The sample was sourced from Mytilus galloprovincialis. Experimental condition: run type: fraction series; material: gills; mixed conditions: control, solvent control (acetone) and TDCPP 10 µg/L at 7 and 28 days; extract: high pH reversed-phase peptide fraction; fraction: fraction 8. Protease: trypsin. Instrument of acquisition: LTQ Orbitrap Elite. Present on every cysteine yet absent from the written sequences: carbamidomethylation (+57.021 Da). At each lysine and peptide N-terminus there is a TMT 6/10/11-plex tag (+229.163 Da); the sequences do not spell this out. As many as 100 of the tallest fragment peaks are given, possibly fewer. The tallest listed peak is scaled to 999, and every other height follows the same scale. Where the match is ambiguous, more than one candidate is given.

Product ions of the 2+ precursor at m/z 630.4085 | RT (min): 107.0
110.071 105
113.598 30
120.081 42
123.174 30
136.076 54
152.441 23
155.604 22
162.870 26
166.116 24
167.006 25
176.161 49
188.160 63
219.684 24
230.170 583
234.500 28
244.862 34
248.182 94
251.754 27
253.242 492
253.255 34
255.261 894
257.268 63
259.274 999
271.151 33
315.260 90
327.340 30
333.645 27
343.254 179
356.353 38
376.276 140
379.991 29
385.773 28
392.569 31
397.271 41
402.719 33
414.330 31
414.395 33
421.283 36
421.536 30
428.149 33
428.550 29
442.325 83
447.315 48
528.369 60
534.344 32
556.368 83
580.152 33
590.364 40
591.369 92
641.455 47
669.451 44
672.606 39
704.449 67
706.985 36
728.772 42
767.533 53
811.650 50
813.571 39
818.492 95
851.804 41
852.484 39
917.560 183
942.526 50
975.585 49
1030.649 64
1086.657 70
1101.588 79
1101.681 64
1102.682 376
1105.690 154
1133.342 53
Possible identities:
* IVNLGSAK [99%]
PTMs: only the fixed ones; Elemental formula: C51[13C]8H104N12[15N]2O15; Monoisotopic mass: 1258.8015 Da; Precursor error: +0.8 ppm; Backbone bonds with an ion: 7 of 7; Protein: PHD finger-like domain-containing protein 5A (MGAL_10B052973, A0A8B6FLK5); Species: Mytilus galloprovincialis; Measured neutral mass: 1258.802 Da
Peak annotations: 230.170 (tag ion), 917.560 (y7), 343.254 (b1), 376.276 (y1), 818.492 (y6), 591.369 (y4), 315.260 (a1), 556.368 (b3), 442.325 (b2), 704.449 (y5), 528.369 (a3), 447.315 (y2), 641.455 (a4), 669.451 (b4), 534.344 (y3), 414.330 (a2)